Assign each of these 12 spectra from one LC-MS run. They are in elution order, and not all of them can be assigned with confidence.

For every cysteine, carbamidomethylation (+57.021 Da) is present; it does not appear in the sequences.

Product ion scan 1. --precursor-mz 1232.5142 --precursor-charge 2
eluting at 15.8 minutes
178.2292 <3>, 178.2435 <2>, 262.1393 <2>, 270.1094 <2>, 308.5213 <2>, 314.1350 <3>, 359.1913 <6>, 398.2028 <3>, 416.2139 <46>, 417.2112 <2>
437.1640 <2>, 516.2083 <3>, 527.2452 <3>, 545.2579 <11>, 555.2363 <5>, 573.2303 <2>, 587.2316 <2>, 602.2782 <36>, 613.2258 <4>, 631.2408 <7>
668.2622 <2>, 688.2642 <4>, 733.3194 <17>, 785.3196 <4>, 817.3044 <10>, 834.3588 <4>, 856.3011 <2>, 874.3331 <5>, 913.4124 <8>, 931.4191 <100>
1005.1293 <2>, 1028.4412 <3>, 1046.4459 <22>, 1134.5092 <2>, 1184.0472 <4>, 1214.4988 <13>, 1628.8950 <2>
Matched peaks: 602.28 y5, 1214.50 y10, 1134.51 b10, 314.14 b3-H2O
Top hit: ETTVTHQEAHDSSRS[Phospho]DPDSQR isolated at M+1
Reliability: very low
Alternative assignments: ETTVTHQEAHDS[Phospho]SRSDPDSQR isolated at M+1 (very low); ETTVTHQEAHDSS[Phospho]RSDPDSQR isolated at M+1 (very low); ETTVT[Phospho]HQEAHDSSRSDPDSQR isolated at M+1 (very low)
The doubt is over which residue is modified.

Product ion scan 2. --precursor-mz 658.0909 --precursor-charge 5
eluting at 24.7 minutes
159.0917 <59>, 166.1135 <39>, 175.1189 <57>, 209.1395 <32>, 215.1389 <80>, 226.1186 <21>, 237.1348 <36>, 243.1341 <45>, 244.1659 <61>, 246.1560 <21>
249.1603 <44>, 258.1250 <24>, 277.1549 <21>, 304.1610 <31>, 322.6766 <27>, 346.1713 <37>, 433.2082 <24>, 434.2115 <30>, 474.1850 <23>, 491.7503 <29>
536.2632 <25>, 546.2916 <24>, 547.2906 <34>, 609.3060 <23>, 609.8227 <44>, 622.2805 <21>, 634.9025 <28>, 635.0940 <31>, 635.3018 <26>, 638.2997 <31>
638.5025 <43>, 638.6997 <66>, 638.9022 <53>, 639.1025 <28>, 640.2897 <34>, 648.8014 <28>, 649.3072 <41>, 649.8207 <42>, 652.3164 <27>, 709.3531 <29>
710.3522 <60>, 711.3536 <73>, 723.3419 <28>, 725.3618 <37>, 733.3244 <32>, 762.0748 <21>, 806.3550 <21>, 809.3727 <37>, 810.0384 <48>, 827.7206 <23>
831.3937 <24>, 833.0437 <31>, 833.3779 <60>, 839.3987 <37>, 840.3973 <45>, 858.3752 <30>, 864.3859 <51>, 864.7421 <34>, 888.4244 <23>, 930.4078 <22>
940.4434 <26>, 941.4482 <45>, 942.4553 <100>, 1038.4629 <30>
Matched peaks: 175.12 y1, 166.11 y2^2, 547.29 y4, 322.68 y5^2, 237.13 b2, 346.17 b6^2, 536.26 b5-H2O, 831.39 b8-H2O, 209.14 a2, 638.30 p-H3PO4^5, 638.50 p-H3PO4^5 M+1, 638.70 p-H3PO4^5 M+2, 638.90 p-H3PO4^5 M+3
Top hit: HVMSVHASGDAS[Phospho]HTARDEVDAAESTPTDRR isolated at M+1
Reliability: very low
Alternative assignments: HVMSVHAS[Phospho]GDASHTARDEVDAAESTPTDRR isolated at M+1 (very low); HVMS[Phospho]VHASGDASHTARDEVDAAESTPTDRR isolated at M+1 (very low); HVMSVHASGDASHT[Phospho]ARDEVDAAESTPTDRR isolated at M+1 (very low)
The doubt is over which residue is modified.

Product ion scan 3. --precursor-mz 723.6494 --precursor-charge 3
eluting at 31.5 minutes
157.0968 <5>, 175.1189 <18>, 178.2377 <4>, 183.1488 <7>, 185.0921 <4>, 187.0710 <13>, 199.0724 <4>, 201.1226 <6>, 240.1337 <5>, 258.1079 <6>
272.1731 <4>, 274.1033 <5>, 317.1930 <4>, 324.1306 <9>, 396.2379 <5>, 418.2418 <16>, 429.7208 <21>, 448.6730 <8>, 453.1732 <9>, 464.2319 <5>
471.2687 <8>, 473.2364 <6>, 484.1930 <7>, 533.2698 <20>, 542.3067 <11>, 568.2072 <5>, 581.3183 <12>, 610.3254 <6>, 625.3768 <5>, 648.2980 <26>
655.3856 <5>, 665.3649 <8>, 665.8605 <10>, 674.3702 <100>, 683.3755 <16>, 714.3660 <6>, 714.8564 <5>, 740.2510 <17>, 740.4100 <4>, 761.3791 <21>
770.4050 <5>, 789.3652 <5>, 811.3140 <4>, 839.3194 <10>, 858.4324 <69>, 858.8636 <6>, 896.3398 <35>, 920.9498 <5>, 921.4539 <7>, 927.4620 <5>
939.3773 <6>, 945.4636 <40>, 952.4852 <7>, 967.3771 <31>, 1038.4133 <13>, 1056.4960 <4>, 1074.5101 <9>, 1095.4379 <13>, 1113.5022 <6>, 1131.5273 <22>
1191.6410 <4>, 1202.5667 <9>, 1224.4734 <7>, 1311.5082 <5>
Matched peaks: 175.12 y1, 317.19 y3, 418.24 y4, 533.27 y5, 648.30 y6, 761.38 y7, 858.43 y8, 429.72 y8^2, 945.46 y9, 473.24 y9^2, 1074.51 y10, 1131.53 y11, 1202.57 y12, 187.07 b2, 324.13 b3, 453.17 b4, 568.21 b5, 740.25 b7, 839.32 b8, 896.34 b9, 448.67 b9^2, 967.38 b10, 484.19 b10^2, 1038.41 b11, 1095.44 b12, 1224.47 b13, 1311.51 b14, 927.46 y9-H2O, 464.23 y9-H2O^2, 1056.50 y10-H2O, 939.38 a10, 157.10 int. VG, 185.09 int. SP, 258.11 int. AGE, 274.10 int. GES
Top hit: DAHEN[Deamidated]GDVGAAGESPLDDTAAR
Reliability: very high
Monoisotopic mass: 2167.9254 Da | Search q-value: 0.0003

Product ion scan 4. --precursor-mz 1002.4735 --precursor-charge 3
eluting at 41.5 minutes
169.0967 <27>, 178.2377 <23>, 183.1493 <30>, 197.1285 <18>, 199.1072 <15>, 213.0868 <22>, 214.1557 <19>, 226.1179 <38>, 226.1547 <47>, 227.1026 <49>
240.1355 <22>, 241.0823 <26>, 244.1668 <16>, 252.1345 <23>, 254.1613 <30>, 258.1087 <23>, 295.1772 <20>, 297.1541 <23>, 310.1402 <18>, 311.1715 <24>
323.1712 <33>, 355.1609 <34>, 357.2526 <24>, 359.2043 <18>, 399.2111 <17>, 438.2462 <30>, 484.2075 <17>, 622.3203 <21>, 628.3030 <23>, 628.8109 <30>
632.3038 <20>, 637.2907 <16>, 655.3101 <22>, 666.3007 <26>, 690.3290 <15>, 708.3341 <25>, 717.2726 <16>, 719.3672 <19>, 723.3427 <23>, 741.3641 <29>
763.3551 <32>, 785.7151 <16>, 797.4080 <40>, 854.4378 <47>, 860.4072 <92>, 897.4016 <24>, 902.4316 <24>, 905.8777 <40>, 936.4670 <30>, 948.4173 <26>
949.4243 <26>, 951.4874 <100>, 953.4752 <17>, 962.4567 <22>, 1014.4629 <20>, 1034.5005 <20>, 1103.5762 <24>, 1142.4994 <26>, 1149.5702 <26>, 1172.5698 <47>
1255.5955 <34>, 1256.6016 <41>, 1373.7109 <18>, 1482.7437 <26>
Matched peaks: 666.30 y6, 763.36 y7, 860.41 y8, 1172.57 y11, 902.43 y17^2, 1142.50 y21^2, 254.16 b2, 438.25 b4-H2O, 1103.58 b11-H3PO4
Top hit: RPTTPAPT[Phospho]PTTPPQPPDPSQPPPGPMQH isolated at M+1
Reliability: low
Alternative assignments: RPTT[Phospho]PAPTPTTPPQPPDPSQPPPGPMQH isolated at M+1 (very low); RPTTPAPTPTT[Phospho]PPQPPDPSQPPPGPMQH isolated at M+1 (very low); RPT[Phospho]TPAPTPTTPPQPPDPSQPPPGPMQH isolated at M+1 (very low)
The doubt is over which residue is modified.

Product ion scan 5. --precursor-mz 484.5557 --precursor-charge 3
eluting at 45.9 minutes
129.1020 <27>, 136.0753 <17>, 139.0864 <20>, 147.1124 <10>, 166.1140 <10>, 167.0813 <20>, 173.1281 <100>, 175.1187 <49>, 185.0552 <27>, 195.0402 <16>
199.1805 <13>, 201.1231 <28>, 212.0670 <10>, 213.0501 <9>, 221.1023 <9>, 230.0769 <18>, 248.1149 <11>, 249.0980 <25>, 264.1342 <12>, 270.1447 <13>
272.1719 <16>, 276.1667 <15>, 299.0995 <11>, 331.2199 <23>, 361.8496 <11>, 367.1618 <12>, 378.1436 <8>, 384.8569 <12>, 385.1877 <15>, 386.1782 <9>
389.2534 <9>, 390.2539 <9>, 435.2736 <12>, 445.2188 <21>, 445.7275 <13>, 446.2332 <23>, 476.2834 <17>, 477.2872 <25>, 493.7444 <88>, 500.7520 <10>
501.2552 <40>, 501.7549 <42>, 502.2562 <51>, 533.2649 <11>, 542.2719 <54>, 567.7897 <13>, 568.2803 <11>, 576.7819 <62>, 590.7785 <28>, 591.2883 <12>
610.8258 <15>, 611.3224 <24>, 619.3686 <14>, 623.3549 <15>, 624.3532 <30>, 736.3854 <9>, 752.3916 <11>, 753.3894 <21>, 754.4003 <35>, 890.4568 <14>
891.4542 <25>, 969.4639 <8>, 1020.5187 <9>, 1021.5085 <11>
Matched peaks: 175.12 y1, 331.22 y2, 166.11 y2^2, 445.22 y6^2, 493.74 y7^2, 542.27 y8^2, 361.85 y8^3, 201.12 b2, 969.46 y7-NH3, 533.26 y8-H2O^2, 576.78 y9-H3PO4^2, 270.14 b3-H3PO4, 173.13 a2, 378.14 int. LS[Phospho]P
Top hit: SLS[Phospho]PPWEQDRR isolated at M+1
Reliability: high
Monoisotopic mass: 1449.6402 Da

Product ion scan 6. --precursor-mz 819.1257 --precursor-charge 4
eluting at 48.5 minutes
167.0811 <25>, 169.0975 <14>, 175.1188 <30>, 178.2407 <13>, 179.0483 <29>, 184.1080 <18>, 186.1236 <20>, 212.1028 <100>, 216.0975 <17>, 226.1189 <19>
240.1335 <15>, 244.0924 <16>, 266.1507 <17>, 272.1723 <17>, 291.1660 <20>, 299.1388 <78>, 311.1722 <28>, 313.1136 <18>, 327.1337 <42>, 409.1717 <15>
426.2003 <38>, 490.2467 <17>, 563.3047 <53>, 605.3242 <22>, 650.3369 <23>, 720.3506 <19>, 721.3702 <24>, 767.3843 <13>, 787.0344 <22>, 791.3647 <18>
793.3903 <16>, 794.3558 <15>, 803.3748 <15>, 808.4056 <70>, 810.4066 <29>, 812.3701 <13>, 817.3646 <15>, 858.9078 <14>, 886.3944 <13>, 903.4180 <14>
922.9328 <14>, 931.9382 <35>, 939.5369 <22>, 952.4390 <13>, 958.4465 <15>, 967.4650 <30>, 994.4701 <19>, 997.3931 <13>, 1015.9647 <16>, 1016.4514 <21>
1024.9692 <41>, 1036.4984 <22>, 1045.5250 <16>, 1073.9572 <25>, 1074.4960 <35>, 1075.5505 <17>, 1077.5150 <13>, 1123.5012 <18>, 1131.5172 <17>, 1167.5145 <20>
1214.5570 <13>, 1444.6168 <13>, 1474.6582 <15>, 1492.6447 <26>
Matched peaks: 175.12 y1, 563.30 y5, 650.34 y6, 721.37 y7, 808.41 y8, 1075.55 y11, 327.13 b2, 426.20 b3, 1474.66 b12, 1015.96 b17^2, 299.14 a2
Top hit: YYVNTTTNETTWERPSSS[Phospho]PGISASPGPHR isolated at M+1
Reliability: very low
Alternative assignments: YYVNT[Phospho]TTNETTWERPSSSPGISASPGPHR isolated at M+1 (very low); YYVNTT[Phospho]TNETTWERPSSSPGISASPGPHR isolated at M+1 (very low); YYVNTTTNETTWERPSS[Phospho]SPGISASPGPHR isolated at M+1 (very low)
The doubt is over which residue is modified.

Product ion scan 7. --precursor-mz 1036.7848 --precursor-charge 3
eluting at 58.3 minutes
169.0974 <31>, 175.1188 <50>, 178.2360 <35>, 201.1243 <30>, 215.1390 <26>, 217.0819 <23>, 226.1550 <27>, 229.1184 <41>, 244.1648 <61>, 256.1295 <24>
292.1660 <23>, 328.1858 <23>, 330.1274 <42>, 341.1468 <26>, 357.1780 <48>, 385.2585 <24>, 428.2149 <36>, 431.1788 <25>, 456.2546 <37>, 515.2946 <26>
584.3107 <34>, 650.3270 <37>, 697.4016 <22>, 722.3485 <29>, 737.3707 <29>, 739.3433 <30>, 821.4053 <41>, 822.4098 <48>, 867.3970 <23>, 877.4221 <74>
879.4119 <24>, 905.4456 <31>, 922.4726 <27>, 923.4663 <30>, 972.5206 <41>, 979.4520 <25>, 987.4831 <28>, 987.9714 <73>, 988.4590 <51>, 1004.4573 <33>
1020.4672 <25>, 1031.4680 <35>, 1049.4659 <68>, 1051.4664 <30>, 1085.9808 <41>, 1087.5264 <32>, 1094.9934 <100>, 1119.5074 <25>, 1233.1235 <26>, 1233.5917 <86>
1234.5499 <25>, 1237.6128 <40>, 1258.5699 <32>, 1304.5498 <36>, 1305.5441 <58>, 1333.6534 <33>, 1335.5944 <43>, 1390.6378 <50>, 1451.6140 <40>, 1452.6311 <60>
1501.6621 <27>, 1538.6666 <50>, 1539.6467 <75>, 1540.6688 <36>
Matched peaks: 175.12 y1, 385.26 y3, 877.42 y8, 1049.47 y10, 292.17 b2, 722.35 b6, 821.41 b7, 1333.65 b13, 1031.47 y10-H2O, 1304.55 y13-H3PO4, 1451.61 y14-H3PO4, 1538.67 y15-H3PO4, 256.13 int. PAS, 328.19 int. VEV, 431.18 int. SDVE, 822.41 b7 M+1, 1305.54 y13-H3PO4 M+1
Top hit: KYSDVEVPASVTGHSFAS[Phospho]DGDSGTCSPLR isolated at M+2
Reliability: high
Monoisotopic mass: 3105.3387 Da

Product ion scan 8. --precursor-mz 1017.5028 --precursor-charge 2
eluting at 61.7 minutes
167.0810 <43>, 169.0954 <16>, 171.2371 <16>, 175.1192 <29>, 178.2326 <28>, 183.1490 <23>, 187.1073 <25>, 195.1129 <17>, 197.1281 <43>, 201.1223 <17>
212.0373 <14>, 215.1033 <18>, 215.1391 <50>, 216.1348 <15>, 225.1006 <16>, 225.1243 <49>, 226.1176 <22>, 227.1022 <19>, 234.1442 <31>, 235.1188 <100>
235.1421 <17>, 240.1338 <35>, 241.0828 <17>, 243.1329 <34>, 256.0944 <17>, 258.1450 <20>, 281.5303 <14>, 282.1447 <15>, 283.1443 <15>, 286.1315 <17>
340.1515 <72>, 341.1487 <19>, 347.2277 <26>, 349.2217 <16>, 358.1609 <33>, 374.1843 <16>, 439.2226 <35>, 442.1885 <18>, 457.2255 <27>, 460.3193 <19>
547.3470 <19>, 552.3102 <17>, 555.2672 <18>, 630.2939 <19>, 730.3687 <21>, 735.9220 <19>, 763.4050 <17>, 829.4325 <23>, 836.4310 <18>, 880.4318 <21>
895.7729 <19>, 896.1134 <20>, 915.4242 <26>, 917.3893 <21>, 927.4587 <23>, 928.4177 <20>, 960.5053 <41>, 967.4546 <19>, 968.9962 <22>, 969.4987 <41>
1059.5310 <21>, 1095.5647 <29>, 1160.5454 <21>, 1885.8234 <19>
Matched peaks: 234.14 y2, 347.23 y3, 460.32 y4, 547.35 y5, 969.50 y8, 235.12 b2, 836.43 b9, 216.13 y2-H2O
Top hit: HPSLASSGVN[Deamidated]GGT[Phospho]QLSILSK
Reliability: low
Alternative assignments: HPSLASSGVNGGT[Phospho]QLSILSK isolated at M+1 (very low); HPSLASSGVNGGT[Phospho]Q[Deamidated]LSILSK (very low)
A deamidated peptide is hard to tell from a heavier isotope of the unmodified one.

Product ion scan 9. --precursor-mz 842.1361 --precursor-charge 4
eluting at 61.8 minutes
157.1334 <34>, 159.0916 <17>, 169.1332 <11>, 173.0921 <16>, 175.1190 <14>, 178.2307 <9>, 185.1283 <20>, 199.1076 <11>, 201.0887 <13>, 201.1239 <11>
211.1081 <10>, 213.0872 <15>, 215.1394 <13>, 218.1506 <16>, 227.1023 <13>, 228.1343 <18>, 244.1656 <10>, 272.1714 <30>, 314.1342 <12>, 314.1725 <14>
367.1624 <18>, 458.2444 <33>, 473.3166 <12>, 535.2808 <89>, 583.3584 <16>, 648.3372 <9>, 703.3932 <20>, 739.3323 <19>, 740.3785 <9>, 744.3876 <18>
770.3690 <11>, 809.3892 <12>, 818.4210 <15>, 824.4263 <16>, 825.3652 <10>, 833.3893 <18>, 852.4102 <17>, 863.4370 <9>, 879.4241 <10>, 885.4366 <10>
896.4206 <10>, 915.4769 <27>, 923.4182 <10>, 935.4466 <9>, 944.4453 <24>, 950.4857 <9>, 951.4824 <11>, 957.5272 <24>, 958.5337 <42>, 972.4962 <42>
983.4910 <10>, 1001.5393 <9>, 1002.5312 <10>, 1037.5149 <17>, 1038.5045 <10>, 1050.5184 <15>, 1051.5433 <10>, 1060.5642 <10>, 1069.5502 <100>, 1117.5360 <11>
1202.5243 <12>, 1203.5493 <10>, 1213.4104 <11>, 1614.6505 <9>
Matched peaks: 218.15 y2, 473.32 y5, 703.39 y7, 818.42 y8, 915.48 y9, 458.24 y9^2, 972.50 y10, 1069.55 y11, 535.28 y11^2, 185.13 b2, 314.17 b3, 201.12 y2-NH3, 1051.54 y11-H2O, 1038.50 y21-H3PO4^2, 157.13 a2, 173.09 int. AE-CO, 199.11 int. TP, 201.09 int. AE, 213.09 int. PD, 314.13 int. PDT, 367.16 int. PGPD
Top hit: ALETMAEQTTDVVHS[Phospho]PSTDTTPGPDTEAALAK isolated at M+1
Reliability: low
Alternative assignments: ALET[Phospho]MAEQTTDVVHSPSTDTTPGPDTEAALAK isolated at M+1 (very low); ALETMAEQTTDVVHSPS[Phospho]TDTTPGPDTEAALAK isolated at M+1 (very low); ALETMAEQT[Phospho]TDVVHSPSTDTTPGPDTEAALAK isolated at M+1 (very low)
The doubt is over which residue is modified.

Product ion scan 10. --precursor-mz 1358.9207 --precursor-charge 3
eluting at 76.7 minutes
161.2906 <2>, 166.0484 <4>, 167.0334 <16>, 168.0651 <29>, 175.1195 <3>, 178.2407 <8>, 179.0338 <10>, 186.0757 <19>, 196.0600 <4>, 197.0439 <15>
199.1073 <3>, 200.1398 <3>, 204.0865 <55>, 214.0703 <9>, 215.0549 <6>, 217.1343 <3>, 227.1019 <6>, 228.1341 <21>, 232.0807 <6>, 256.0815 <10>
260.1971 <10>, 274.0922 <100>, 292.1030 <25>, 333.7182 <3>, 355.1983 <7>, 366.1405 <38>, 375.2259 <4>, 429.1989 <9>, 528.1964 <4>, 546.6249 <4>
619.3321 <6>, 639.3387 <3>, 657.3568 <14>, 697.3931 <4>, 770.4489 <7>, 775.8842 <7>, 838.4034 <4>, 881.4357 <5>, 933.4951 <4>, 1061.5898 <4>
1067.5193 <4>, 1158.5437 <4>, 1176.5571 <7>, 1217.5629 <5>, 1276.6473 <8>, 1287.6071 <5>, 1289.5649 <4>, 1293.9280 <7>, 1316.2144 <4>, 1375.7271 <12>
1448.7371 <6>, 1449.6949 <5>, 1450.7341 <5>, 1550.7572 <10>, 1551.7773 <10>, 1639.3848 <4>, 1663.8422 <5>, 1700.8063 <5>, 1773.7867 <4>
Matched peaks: 260.20 y2, 375.23 y3, 657.36 y6, 770.45 y7, 933.50 y8, 1061.59 y9, 639.34 y11^2, 1449.69 y13, 1550.76 y14, 775.88 y14^2, 1663.84 y15, 697.39 b7, 881.44 b9-H3PO4, 1067.52 b11-H3PO4
Top hit: ASAPEKLS[Phospho]DGEYIS[Phospho]DGEEGEDAITGDTDKYLGPQDLK isolated at M+1
Reliability: very low
Alternative assignments: ASAPEKLS[Phospho]DGEY[Phospho]ISDGEEGEDAITGDTDKYLGPQDLK isolated at M+1 (very low); AS[Phospho]APEKLSDGEYIS[Phospho]DGEEGEDAITGDTDKYLGPQDLK isolated at M+1 (very low); ASAPEKLSDGEY[Phospho]IS[Phospho]DGEEGEDAITGDTDKYLGPQDLK isolated at M+1 (very low)
The doubt is over which residue is modified.

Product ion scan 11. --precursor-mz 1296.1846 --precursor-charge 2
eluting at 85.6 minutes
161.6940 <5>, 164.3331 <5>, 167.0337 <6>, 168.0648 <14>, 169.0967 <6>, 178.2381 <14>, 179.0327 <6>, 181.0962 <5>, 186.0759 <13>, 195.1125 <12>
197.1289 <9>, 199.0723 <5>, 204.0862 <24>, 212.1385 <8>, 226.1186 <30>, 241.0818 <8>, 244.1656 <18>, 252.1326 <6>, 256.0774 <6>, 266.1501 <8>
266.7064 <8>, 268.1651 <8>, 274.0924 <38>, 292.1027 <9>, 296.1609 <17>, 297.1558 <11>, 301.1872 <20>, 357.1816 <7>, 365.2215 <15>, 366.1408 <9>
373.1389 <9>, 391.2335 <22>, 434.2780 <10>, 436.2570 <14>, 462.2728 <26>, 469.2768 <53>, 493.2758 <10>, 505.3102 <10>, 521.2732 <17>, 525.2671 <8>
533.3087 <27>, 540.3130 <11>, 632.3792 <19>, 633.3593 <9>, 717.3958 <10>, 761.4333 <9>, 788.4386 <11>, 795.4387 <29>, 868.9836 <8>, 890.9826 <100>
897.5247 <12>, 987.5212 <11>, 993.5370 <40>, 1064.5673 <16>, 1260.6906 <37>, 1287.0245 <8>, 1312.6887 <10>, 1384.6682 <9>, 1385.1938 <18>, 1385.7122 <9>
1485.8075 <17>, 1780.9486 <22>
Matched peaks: 169.10 b2, 268.17 b3, 365.22 b4, 436.26 b5, 993.54 b10, 1064.57 b11, 987.52 y8-H2O
Top hit: APVPASELLDAKILS[Phospho]RAQFDQLK isolated at M+1
Reliability: very low

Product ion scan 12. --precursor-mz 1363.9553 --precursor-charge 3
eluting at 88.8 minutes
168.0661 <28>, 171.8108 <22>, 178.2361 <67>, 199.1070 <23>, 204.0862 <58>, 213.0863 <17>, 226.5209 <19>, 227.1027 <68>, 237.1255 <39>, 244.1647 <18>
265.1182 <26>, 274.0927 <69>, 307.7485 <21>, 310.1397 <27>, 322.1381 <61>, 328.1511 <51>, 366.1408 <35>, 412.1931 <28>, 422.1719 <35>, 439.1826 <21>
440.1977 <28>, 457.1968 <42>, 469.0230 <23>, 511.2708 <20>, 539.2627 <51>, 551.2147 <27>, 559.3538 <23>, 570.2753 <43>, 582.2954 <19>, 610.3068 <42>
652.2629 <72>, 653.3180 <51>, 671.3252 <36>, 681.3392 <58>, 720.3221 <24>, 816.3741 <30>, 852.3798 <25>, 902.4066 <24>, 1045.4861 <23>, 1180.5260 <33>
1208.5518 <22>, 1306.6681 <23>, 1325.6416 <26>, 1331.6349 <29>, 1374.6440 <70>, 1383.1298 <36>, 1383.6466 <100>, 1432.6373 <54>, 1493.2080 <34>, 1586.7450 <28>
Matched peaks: 422.17 y3, 551.21 y4, 652.26 y5, 852.38 y7, 265.12 b2, 322.14 b3, 720.32 b7, 1180.53 y11-H3PO4, 1045.49 b10-H2O, 1208.55 b11-H2O, 237.13 a2, 310.14 int. PET-H2O, 328.15 int. PET, 440.20 int. PPNM, 457.20 int. PETE, 539.26 int. PPNMV, 570.28 int. PETEL, 610.31 int. PPNMVA, 671.33 int. PETELT
Top hit: TYGAPETELTYPPNMVAAPLAEEEHVS[Phospho]SATSITECDK isolated at M+1
Reliability: very low
Alternative assignments: TYGAPETELTYPPNMVAAPLAEEEHVSS[Phospho]ATSITECDK isolated at M+1 (very low); TYGAPETELTYPPN[Deamidated]MVAAPLAEEEHVSSAT[Phospho]SITECDK (very low); TYGAPETELTYPPNMVAAPLAEEEHVSSAT[Phospho]SITECDK isolated at M+1 (very low)

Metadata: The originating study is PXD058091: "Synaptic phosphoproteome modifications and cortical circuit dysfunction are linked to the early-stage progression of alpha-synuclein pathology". Organism(s): Mus musculus. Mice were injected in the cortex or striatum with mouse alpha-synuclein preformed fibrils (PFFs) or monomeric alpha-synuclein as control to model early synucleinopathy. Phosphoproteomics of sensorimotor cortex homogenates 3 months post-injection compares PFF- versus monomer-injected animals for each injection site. Experimental condition: strain: C57; material: sensorimotor cortex homogenate; treatment: alpha-synuclein preformed fibrils; time: 3 months post-injection; extract: phosphopeptide enrichment (PolyMAC). Proteolysis: trypsin. Fragment spectra were generated by HCD and measured on Orbitrap Fusion Lumos.